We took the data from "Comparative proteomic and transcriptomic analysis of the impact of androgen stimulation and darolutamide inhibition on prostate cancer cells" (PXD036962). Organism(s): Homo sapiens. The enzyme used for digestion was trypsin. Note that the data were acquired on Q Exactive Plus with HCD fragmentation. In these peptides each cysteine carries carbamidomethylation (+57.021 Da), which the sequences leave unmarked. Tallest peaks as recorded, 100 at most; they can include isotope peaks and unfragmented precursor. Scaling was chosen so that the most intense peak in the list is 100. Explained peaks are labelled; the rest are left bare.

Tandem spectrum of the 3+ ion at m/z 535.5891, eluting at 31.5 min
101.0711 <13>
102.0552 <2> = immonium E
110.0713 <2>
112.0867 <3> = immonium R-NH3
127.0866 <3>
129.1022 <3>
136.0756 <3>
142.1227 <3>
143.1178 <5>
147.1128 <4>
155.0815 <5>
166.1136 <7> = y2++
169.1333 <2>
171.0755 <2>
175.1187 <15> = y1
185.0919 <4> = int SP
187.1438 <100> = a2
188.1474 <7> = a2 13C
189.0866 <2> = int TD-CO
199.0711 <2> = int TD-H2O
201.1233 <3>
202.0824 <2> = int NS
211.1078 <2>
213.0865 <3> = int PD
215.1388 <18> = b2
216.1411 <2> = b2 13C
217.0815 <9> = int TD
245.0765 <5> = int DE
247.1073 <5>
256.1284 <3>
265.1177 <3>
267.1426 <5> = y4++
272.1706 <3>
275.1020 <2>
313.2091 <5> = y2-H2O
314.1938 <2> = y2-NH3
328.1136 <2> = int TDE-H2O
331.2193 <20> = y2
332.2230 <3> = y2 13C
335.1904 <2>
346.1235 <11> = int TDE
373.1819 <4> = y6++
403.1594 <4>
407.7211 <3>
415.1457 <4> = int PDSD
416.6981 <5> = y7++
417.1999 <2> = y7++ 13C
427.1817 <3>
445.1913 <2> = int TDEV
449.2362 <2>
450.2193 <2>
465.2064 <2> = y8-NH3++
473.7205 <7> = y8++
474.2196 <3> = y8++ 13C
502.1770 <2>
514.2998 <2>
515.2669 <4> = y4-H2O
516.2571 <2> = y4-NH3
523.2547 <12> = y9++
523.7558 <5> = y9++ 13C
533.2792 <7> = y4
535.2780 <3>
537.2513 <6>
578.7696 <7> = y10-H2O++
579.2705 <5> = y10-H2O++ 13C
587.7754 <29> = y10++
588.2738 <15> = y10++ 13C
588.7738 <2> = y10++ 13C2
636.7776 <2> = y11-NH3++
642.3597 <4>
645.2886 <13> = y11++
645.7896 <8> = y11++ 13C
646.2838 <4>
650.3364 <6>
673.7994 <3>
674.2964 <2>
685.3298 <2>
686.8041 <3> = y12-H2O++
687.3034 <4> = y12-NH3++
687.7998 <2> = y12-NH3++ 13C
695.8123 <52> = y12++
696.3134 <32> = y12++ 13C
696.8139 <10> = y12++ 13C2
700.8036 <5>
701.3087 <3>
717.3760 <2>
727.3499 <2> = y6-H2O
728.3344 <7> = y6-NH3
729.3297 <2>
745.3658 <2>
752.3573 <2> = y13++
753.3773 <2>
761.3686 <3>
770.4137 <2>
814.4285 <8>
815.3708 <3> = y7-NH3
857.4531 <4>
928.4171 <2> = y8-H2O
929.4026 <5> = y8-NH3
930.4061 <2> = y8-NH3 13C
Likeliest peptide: TLTDEVNSPDSDRR
Confidence in the match: 99%
Not ruled out: none in contention
Molecular formula: C63H105N21O28 | Error: +1.0 ppm | Matched intensity: 77% | Source protein: SWI/SNF complex subunit SMARCC2 (SMARCC2, Q8TAQ2) | Taxon: Homo sapiens